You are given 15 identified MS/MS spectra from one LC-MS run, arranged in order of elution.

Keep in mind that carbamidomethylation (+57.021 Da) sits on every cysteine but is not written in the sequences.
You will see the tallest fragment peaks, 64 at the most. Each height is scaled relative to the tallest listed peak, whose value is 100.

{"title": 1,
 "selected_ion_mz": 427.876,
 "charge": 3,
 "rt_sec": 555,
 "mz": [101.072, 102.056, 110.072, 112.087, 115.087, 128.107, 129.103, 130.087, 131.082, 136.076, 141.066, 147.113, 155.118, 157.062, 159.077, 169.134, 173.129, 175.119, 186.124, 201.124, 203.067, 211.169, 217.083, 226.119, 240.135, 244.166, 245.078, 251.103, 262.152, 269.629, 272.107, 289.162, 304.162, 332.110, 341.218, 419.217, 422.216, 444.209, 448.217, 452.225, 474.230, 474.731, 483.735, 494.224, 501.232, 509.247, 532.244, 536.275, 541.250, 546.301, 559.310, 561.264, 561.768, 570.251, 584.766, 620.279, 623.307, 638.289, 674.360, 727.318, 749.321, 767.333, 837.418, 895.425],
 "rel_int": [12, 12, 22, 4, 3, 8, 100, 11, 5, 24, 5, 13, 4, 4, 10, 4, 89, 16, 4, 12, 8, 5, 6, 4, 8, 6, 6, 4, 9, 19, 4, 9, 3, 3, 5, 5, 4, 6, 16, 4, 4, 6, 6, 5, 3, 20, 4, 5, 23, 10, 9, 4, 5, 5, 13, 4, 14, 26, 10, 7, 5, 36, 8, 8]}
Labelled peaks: 175.119 is y1, 289.162 is y3, 452.225 is y4, 509.247 is y5, 638.289 is y6, 767.333 is y7, 895.425 is y8, 448.217 is y8 2+, 541.250 is y10 2+, 201.124 is b2, 620.279 is y6-H2O, 749.321 is y7-H2O, 532.244 is y10-H2O 2+, 240.135 is b3-H2O, 173.129 is a2, 444.209 is int GEKE, 102.056 is imm E, 112.087 is imm R-NH3, 136.076 is imm Y
Proposed peptide: TVGEKEEGYGGR
How sure: secure, 99%
Bonds covered: 8 of 11
Precursor neutral mass: 1280.606 Da
Order not shown by the fragments: T1-V2, G3-E4

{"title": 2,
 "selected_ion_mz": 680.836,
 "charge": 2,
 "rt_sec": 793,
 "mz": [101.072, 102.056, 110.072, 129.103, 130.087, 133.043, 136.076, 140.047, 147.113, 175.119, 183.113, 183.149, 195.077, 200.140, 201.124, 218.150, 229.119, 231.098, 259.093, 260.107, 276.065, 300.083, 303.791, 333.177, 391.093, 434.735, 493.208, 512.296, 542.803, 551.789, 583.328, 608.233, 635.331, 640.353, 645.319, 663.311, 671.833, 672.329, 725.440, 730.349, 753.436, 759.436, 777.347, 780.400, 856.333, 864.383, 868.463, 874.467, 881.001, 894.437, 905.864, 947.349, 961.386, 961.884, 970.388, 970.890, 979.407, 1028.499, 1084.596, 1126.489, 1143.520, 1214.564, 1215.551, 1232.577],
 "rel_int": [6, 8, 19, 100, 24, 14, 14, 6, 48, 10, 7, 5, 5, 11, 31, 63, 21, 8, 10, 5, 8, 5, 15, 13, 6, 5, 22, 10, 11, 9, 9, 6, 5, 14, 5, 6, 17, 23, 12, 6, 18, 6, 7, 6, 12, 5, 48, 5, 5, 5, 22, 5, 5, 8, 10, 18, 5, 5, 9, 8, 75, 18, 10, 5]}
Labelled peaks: 147.113 is y1, 218.150 is y2, 333.177 is y3, 493.208 is y4, 608.233 is y5, 512.296 is b4, 583.328 is b5, 640.353 is b6, 753.436 is b7, 868.463 is b8, 434.735 is b8 2+, 1028.499 is b9, 1143.520 is b10, 1214.564 is b11, 129.103 is y1-H2O, 130.087 is y1-NH3, 200.140 is y2-H2O, 201.124 is y2-NH3, 1126.489 is b10-NH3, 725.440 is a7, 671.833 is prec-H2O 2+, 672.329 is prec-NH3 2+, 229.119 is int ID, 276.065 is int DC, 391.093 is int DCD, 101.072 is imm Q, 133.043 is imm C(cam)
Proposed peptide: RLNQAGIDCDAK
How sure: secure, 99%
Bonds covered: 8 of 11
Precursor neutral mass: 1359.657 Da
Order not shown by the fragments: R1-Q4

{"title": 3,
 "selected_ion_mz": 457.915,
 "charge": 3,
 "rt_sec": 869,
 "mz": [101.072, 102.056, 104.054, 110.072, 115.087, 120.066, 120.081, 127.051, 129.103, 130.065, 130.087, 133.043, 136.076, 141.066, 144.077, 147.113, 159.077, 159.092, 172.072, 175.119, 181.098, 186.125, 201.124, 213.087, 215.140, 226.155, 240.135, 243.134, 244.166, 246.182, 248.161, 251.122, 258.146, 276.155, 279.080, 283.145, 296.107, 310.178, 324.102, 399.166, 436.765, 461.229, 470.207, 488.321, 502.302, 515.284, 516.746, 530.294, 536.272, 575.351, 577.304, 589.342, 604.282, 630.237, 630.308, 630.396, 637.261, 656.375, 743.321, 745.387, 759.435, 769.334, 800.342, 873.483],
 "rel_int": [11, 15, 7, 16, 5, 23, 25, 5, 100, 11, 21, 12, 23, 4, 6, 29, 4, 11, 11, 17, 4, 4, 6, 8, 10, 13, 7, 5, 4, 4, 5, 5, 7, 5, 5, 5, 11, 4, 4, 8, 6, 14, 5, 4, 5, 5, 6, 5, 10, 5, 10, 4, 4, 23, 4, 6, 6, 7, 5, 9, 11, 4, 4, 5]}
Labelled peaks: 147.113 is y1, 248.161 is y2, 745.387 is y6, 873.483 is y7, 186.125 is b2, 129.103 is y1-H2O, 130.087 is y1-NH3, 102.056 is imm E, 159.092 is imm W
Proposed peptide: KGSEPKPDWVTK
How sure: probable, 90%
Bonds covered: 5 of 11
Precursor neutral mass: 1370.723 Da
Order not shown by the fragments: K1-G2, S3-P5, P7-V10

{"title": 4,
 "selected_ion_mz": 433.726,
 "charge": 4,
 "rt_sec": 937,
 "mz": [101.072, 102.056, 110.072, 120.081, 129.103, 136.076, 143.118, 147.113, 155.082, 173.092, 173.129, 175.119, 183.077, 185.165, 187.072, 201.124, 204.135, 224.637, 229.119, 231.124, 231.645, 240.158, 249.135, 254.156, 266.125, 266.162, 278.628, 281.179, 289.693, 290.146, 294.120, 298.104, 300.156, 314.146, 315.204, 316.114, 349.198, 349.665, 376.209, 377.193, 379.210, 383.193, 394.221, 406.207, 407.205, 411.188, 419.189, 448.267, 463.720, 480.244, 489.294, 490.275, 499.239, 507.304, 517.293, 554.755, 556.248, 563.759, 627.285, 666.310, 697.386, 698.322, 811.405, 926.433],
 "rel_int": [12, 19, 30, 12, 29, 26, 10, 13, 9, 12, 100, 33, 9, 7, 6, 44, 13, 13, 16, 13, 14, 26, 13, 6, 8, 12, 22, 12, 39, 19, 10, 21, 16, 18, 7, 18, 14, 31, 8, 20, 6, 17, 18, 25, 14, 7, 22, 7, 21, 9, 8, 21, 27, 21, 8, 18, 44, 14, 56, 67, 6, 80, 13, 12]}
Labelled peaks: 175.119 is y1, 290.146 is y2, 419.189 is y3, 556.248 is y4, 278.628 is y4 2+, 627.285 is y5, 314.146 is y5 2+, 698.322 is y6, 349.665 is y6 2+, 811.405 is y7, 406.207 is y7 2+, 926.433 is y8, 463.720 is y8 2+, 499.239 is y9 2+, 563.759 is y10 2+, 266.162 is b2, 394.221 is b3, 507.304 is b4, 254.156 is b4 2+, 554.755 is y10-H2O 2+, 249.135 is b2-NH3, 376.209 is b3-H2O, 377.193 is b3-NH3, 489.294 is b4-H2O, 490.275 is b4-NH3, 187.072 is int AD, 201.124 is int VE-CO, 229.119 is int VE, 266.125 is int HQ, 298.104 is int EAD-H2O, 300.156 is int VEA, 316.114 is int EAD, 379.210 is int HQL, 101.072 is imm Q, 102.056 is imm E, 110.072 is imm H
Proposed peptide: KHQLVEADIAAHEDR
How sure: secure, 99%
Bonds covered: 13 of 14
Precursor neutral mass: 1730.875 Da
Order not shown by the fragments: K1-H2

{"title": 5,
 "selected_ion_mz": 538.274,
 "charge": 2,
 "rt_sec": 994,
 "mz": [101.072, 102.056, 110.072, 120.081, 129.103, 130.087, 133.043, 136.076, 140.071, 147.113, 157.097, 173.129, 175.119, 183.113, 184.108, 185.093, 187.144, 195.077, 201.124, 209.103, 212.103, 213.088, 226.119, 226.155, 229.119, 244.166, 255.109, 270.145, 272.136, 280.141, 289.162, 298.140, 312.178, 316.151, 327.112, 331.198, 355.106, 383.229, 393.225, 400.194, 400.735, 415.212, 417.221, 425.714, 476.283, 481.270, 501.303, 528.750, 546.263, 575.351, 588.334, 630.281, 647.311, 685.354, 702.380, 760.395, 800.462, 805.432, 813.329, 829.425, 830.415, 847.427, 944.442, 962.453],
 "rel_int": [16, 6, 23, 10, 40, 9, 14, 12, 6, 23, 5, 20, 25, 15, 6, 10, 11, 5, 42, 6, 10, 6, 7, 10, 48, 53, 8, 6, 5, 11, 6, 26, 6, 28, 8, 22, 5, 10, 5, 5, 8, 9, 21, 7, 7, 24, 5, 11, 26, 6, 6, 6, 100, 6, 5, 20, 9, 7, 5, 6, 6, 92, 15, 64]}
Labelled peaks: 175.119 is y1, 289.162 is y2, 417.221 is y3, 546.263 is y4, 647.311 is y5, 760.395 is y6, 847.427 is y7, 962.453 is y8, 229.119 is b2, 316.151 is b3, 272.136 is y2-NH3, 400.194 is y3-NH3, 630.281 is y5-NH3, 829.425 is y7-H2O, 415.212 is y7-H2O 2+, 944.442 is y8-H2O, 298.140 is b3-H2O, 201.124 is a2, 101.072 is imm Q, 102.056 is imm E
Proposed peptide: IDSLTEQNR
How sure: secure, 99%
Bonds covered: 8 of 8
Precursor neutral mass: 1074.533 Da
Order not shown by the fragments: none

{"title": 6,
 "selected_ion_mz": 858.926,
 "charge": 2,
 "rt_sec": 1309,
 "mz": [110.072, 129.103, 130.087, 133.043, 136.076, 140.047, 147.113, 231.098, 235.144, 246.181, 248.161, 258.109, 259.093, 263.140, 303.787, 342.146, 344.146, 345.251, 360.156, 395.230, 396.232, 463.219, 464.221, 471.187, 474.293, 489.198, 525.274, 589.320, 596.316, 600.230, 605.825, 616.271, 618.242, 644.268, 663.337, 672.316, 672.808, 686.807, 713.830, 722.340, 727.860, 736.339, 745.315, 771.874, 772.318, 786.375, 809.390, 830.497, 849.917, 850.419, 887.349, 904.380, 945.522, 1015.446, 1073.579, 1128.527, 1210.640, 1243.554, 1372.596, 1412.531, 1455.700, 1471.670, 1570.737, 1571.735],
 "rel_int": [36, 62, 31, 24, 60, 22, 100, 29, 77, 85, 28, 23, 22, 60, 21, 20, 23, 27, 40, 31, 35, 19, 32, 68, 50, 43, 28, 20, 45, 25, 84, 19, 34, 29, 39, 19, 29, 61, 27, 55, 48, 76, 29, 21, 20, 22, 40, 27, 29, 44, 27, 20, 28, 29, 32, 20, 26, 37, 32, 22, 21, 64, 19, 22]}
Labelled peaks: 147.113 is y1, 246.181 is y2, 345.251 is y3, 474.293 is y4, 589.320 is y5, 830.497 is y7, 945.522 is y8, 1073.579 is y9, 1210.640 is y10, 605.825 is y10 2+, 663.337 is y11 2+, 727.860 is y12 2+, 809.390 is y13 2+, 263.140 is b2, 644.268 is b5, 772.318 is b6, 887.349 is b7, 1015.446 is b8, 1128.527 is b9, 1243.554 is b10, 1372.596 is b11, 686.807 is b11 2+, 1471.670 is b12, 736.339 is b12 2+, 1570.737 is b13, 129.103 is y1-H2O, 130.087 is y1-NH3, 489.198 is b4-H2O, 235.144 is a2, 616.271 is a5, 849.917 is prec-H2O 2+, 850.419 is prec-NH3 2+, 344.146 is int DEV, 110.072 is imm H, 136.076 is imm Y, 1571.735 is b13 iso1
Proposed peptide: VYEDHQDKIDEVVK
How sure: secure, 99%
Bonds covered: 13 of 13
Precursor neutral mass: 1715.837 Da
Order not shown by the fragments: none

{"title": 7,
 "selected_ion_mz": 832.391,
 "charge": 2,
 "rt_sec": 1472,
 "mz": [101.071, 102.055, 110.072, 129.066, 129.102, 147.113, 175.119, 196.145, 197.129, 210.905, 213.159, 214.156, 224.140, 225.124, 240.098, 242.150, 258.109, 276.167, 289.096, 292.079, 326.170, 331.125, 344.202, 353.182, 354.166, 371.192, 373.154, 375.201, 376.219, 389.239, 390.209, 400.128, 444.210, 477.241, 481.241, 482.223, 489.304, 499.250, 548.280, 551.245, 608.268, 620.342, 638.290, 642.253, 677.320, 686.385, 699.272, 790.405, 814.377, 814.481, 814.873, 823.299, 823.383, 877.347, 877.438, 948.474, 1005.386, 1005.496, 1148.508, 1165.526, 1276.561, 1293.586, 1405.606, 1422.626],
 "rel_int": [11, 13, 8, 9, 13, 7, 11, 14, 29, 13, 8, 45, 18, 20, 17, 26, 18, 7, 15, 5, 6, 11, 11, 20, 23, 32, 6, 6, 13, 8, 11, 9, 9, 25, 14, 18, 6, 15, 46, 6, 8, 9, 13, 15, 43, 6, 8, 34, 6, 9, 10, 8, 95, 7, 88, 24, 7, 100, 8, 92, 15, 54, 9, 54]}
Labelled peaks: 175.119 is y1, 276.167 is y2, 390.209 is y3, 477.241 is y4, 548.280 is y5, 677.320 is y6, 790.405 is y7, 877.438 is y8, 948.474 is y9, 1005.496 is y10, 1165.526 is y11, 1293.586 is y12, 1422.626 is y13, 242.150 is b2, 371.192 is b3, 499.250 is b4, 1148.508 is y11-NH3, 1276.561 is y12-NH3, 638.290 is y12-H2O 2+, 1405.606 is y13-NH3, 224.140 is b2-H2O, 225.124 is b2-NH3, 353.182 is b3-H2O, 354.166 is b3-NH3, 481.241 is b4-H2O, 482.223 is b4-NH3, 642.253 is b5-NH3, 699.272 is b6-NH3, 101.071 is a1, 214.156 is a2, 823.383 is prec-H2O 2+, 129.066 is int GA, 240.098 is int EQ-H2O, 258.109 is int EQ, 289.096 is int QC, 102.055 is imm E
Proposed peptide: QLEQCGASLEASNTR
How sure: secure, 99%
Bonds covered: 13 of 14
Precursor neutral mass: 1662.767 Da
Order not shown by the fragments: Q1-L2

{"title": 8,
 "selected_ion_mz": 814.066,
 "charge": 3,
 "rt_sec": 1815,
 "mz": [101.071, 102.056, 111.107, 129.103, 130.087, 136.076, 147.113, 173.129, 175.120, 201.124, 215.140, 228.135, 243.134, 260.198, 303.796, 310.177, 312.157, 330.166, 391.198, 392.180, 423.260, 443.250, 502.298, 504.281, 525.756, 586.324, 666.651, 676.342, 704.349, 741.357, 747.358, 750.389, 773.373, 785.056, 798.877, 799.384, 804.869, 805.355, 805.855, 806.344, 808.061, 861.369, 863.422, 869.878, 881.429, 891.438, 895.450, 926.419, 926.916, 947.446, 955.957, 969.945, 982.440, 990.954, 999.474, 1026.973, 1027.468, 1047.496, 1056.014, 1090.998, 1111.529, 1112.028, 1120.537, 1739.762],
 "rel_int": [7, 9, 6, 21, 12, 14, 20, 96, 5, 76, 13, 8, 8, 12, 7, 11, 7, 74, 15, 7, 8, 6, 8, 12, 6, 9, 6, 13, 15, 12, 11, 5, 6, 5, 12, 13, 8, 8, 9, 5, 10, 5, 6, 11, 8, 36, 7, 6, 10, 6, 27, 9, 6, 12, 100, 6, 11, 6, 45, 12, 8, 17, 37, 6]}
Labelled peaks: 147.113 is y1, 260.198 is y2, 502.298 is y4, 895.450 is y7, 798.877 is y13 2+, 891.438 is y15 2+, 955.957 is y16 2+, 999.474 is y17 2+, 1056.014 is y18 2+, 704.349 is y18 3+, 1120.537 is y19 2+, 747.358 is y19 3+, 785.056 is y20 3+, 201.124 is b2, 330.166 is b3, 443.250 is b4, 773.373 is b14 2+, 969.945 is b17 2+, 1026.973 is b18 2+, 1090.998 is b19 2+, 129.103 is y1-H2O, 130.087 is y1-NH3, 947.446 is y16-NH3 2+, 990.954 is y17-NH3 2+, 1047.496 is y18-NH3 2+, 1111.529 is y19-H2O 2+, 1112.028 is y19-NH3 2+, 312.157 is b3-H2O, 173.129 is a2, 808.061 is prec-H2O 3+, 215.140 is int LE-CO, 243.134 is int LE, 101.071 is imm Q, 102.056 is imm E, 136.076 is imm Y, 799.384 is y13 2+ iso1, 1027.468 is b18 2+ iso1
Proposed peptide: SLEISEGKATEREDTYENQIK
How sure: secure, 99%
Bonds covered: 12 of 20
Precursor neutral mass: 2439.176 Da
Order not shown by the fragments: G7-K8, A9-D14, T15-E17

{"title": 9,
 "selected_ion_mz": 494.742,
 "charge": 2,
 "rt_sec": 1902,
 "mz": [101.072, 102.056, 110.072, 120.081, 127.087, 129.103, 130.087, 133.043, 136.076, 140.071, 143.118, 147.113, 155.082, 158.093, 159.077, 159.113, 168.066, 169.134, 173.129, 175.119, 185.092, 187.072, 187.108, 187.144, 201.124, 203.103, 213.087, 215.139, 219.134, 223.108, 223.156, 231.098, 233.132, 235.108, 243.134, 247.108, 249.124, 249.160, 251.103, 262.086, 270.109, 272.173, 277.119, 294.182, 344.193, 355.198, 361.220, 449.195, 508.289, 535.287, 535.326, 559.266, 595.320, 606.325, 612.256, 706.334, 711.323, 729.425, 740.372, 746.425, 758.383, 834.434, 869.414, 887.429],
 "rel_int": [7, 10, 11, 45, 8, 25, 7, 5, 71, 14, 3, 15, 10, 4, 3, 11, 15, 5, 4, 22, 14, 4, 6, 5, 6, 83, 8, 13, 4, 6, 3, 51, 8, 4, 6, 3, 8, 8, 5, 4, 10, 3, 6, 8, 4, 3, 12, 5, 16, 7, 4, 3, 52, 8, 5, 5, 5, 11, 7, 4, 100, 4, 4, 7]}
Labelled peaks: 175.119 is y1, 361.220 is y3, 508.289 is y4, 595.320 is y5, 758.383 is y6, 887.429 is y7, 231.098 is b2, 158.093 is y1-NH3, 344.193 is y3-NH3, 740.372 is y6-H2O, 869.414 is y7-H2O, 213.087 is b2-H2O, 203.103 is a2, 159.113 is int SV-CO, 187.108 is int SV, 223.108 is int YS-CO, 235.108 is int SF, 251.103 is int YS, 102.056 is imm E, 120.081 is imm F, 136.076 is imm Y
Proposed peptide: TEYSFSVR
How sure: secure, 99%
Bonds covered: 6 of 7
Precursor neutral mass: 987.469 Da
Order not shown by the fragments: S6-V7

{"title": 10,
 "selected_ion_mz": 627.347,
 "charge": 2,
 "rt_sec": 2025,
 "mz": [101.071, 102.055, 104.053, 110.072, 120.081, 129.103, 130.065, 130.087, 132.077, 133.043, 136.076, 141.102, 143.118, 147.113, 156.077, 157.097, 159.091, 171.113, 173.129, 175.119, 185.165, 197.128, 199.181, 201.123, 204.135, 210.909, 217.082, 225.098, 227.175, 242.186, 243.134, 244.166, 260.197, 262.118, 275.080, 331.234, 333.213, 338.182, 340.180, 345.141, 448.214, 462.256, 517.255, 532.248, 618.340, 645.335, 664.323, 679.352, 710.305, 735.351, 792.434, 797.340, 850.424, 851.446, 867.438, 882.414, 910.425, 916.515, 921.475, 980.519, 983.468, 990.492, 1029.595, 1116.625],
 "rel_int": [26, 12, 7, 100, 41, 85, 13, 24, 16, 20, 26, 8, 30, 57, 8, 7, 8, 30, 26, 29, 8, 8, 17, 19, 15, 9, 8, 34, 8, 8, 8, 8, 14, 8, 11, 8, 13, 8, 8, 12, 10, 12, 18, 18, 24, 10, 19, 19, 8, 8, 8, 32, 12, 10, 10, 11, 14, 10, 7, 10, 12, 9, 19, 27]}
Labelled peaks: 147.113 is y1, 333.213 is y3, 462.256 is y4, 916.515 is y8, 1029.595 is y9, 1116.625 is y10, 225.098 is b2, 338.182 is b3, 679.352 is b6, 340.180 is b6 2+, 792.434 is b7, 921.475 is b8, 129.103 is y1-H2O, 130.087 is y1-NH3, 990.492 is b9-H2O, 618.340 is prec-H2O 2+, 102.055 is imm E, 110.072 is imm H
Proposed peptide: HSLNNLIESVK
How sure: secure, 99%
Bonds covered: 7 of 10
Precursor neutral mass: 1252.679 Da
Order not shown by the fragments: N4-L6, S9-V10

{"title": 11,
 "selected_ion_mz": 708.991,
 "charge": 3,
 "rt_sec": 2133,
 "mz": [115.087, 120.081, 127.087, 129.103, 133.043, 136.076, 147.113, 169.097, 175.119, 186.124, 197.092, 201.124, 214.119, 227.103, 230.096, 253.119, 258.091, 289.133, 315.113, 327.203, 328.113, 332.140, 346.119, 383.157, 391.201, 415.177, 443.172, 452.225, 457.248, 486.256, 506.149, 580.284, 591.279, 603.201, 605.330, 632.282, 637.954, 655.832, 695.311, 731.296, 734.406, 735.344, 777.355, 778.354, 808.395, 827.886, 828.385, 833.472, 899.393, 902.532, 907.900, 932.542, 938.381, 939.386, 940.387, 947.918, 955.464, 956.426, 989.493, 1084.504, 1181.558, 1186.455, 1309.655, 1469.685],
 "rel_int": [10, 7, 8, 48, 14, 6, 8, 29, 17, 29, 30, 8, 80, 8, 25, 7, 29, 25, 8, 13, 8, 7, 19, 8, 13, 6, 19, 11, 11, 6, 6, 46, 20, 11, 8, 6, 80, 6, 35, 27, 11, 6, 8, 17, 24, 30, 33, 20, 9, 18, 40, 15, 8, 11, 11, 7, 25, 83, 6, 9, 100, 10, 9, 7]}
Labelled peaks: 175.119 is y1, 452.225 is y3, 580.284 is y4, 695.311 is y5, 808.395 is y6, 955.464 is y7, 1084.504 is y8, 1181.558 is y9, 591.279 is y9 2+, 1309.655 is y10, 1469.685 is y11, 735.344 is y11 2+, 827.886 is y13 2+, 907.900 is y14 2+, 956.426 is y15 2+, 637.954 is y15 3+, 214.119 is b2, 899.393 is y14-NH3 2+, 947.918 is y15-NH3 2+, 197.092 is b2-NH3, 186.124 is a2, 227.103 is int PE, 230.096 is int PC-CO, 258.091 is int PC, 289.133 is int CK, 315.113 is int PCG, 346.119 is int CGQ, 443.172 is int PCGQ, 506.149 is int CGQC, 603.201 is int PCGQC, 731.296 is int PCGQCK, 120.081 is imm F, 133.043 is imm C(cam), 136.076 is imm Y, 828.385 is y13 2+ iso1
Proposed peptide: VNPCGQCKPEFLDQYNR
How sure: secure, 99%
Bonds covered: 13 of 16
Precursor neutral mass: 2123.951 Da
Order not shown by the fragments: V1-N2, G5-Q6, Y15-N16

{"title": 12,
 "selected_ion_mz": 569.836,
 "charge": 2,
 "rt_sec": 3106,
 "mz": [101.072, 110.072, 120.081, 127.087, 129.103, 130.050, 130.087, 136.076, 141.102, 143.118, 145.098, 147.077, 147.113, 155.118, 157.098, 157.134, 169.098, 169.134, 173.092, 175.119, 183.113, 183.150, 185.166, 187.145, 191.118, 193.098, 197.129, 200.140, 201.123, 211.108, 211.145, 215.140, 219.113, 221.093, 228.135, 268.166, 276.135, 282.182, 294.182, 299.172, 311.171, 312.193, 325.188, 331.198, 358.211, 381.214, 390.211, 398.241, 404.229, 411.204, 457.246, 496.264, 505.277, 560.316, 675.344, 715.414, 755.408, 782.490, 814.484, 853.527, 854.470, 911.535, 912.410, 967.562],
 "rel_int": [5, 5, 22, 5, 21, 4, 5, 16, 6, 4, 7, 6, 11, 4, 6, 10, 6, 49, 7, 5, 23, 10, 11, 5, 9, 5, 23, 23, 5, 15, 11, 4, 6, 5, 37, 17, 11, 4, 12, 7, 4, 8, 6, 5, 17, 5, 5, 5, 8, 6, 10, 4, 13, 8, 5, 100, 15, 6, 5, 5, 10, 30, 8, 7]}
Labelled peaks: 147.113 is y1, 404.229 is y3, 505.277 is y4, 715.414 is y6, 358.211 is y6 2+, 814.484 is y7, 911.535 is y8, 228.135 is b2, 325.188 is b3, 129.103 is y1-H2O, 130.087 is y1-NH3, 201.123 is y2-NH3, 211.108 is b2-NH3, 200.140 is a2, 294.182 is int PVP, 311.171 is int NPV, 312.193 is int PLT
Proposed peptide: LNPVPLTWAK
How sure: secure, 99%
Bonds covered: 6 of 9
Precursor neutral mass: 1137.657 Da
Order not shown by the fragments: L1-N2, P5-L6, W8-A9

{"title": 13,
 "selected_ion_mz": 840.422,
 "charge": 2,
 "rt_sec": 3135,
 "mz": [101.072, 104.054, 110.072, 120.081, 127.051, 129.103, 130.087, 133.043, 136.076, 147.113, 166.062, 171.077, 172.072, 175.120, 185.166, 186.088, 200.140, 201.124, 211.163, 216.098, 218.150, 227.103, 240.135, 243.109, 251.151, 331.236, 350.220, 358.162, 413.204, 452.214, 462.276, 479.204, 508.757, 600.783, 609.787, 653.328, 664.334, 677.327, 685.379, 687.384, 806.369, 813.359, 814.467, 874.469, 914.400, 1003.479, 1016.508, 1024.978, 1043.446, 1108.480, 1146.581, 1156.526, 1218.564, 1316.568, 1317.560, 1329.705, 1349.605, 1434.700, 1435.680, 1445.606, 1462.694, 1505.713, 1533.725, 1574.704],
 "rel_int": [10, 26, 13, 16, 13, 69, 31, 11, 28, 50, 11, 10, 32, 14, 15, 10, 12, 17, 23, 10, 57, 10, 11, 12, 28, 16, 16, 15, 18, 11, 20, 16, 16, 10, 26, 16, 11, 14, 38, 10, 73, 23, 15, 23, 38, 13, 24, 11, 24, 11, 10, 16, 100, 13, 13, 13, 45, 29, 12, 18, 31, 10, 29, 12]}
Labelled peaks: 147.113 is y1, 218.150 is y2, 331.236 is y3, 462.276 is y4, 664.334 is y6, 874.469 is y8, 677.327 is b5, 806.369 is b6, 452.214 is b7 2+, 1016.508 is b8, 508.757 is b8 2+, 1218.564 is b10, 609.787 is b10 2+, 1349.605 is b11, 1462.694 is b12, 1533.725 is b13, 129.103 is y1-H2O, 130.087 is y1-NH3, 200.140 is y2-H2O, 201.124 is y2-NH3, 600.783 is b10-H2O 2+, 1434.700 is a12, 227.103 is int EP, 358.162 is int DEI, 413.204 is int PLSD, 104.054 is imm M, 136.076 is imm Y
Proposed peptide: YRDEIEPLSDMLAK
How sure: secure, 99%
Bonds covered: 8 of 13
Precursor neutral mass: 1678.829 Da
Order not shown by the fragments: Y1-I5, S9-D10

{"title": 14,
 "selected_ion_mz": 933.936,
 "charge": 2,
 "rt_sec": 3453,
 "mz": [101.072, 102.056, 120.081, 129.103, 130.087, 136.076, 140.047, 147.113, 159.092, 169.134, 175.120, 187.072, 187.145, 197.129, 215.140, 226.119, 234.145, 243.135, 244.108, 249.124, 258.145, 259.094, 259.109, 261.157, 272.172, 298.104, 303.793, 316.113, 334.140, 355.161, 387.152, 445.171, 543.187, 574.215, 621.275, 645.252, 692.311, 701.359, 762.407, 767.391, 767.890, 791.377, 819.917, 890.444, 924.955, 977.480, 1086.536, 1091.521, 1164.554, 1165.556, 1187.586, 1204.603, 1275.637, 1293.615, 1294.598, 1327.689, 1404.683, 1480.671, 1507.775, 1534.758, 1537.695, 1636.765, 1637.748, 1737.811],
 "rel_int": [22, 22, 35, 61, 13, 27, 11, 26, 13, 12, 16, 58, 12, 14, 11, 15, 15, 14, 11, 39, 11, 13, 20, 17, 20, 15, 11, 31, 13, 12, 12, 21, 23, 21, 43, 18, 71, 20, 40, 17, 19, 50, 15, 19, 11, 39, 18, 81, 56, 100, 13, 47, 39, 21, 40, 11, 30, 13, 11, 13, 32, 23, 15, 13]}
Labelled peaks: 147.113 is y1, 621.275 is y5, 692.311 is y6, 791.377 is y7, 890.444 is y8, 977.480 is y9, 1091.521 is y10, 1204.603 is y11, 1275.637 is y12, 1404.683 is y13, 1737.811 is y16, 334.140 is b3, 129.103 is y1-H2O, 130.087 is y1-NH3, 258.145 is y2-H2O, 1187.586 is y11-NH3, 259.109 is b2-H2O, 445.171 is b4-H2O, 574.215 is b5-H2O, 645.252 is b6-H2O, 102.056 is a1, 249.124 is a2, 187.072 is int GE, 259.094 is int EE, 298.104 is int GEE-H2O, 316.113 is int GEE, 387.152 is int GEEA, 120.081 is imm F
Proposed peptide: EFGEEALNSVVASEEEK
How sure: secure, 99%
Bonds covered: 12 of 16
Precursor neutral mass: 1865.857 Da
Order not shown by the fragments: F2-G3, S13-E16

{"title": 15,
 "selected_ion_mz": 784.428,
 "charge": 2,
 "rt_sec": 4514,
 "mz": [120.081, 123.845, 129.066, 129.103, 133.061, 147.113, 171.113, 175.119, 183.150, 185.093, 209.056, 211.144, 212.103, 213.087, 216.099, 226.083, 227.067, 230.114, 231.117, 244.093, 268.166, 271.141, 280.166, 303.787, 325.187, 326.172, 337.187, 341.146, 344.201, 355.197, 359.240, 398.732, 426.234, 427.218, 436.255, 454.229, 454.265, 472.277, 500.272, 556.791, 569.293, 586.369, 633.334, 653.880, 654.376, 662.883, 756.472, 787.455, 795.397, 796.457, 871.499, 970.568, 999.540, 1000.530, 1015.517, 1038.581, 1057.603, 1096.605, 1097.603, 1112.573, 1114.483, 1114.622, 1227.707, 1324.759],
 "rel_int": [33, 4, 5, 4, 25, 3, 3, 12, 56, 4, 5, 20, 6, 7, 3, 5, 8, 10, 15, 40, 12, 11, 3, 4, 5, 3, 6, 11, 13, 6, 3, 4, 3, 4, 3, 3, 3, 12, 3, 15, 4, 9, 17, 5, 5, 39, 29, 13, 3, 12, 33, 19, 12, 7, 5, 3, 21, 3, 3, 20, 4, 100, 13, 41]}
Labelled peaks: 175.119 is y1, 359.240 is y3, 586.369 is y5, 756.472 is y7, 871.499 is y8, 436.255 is y8 2+, 970.568 is y9, 1057.603 is y10, 1114.622 is y11, 1227.707 is y12, 1324.759 is y13, 662.883 is y13 2+, 244.093 is b2, 341.146 is b3, 454.229 is b4, 1096.605 is y11-H2O, 1097.603 is y11-NH3, 653.880 is y13-H2O 2+, 654.376 is y13-NH3 2+, 226.083 is b2-H2O, 227.067 is b2-NH3, 216.099 is a2, 426.234 is a4, 171.113 is int IG, 183.150 is int PI-CO, 211.144 is int PI, 268.166 is int PIG, 355.197 is int PIGS, 454.265 is int PIGSV, 569.293 is int PIGSVD
Proposed peptide: DQPIGSVDGLLNALR
How sure: secure, 99%
Bonds covered: 10 of 14
Precursor neutral mass: 1566.841 Da
Order not shown by the fragments: D1-Q2, G9-L10, L11-N12, A13-L14

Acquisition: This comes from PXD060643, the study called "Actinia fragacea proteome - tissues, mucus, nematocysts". The sample was taken from Actinia fragacea. Digestion was done with trypsin. The mass spectrometer used was Q Exactive HF, with HCD as the fragmentation method.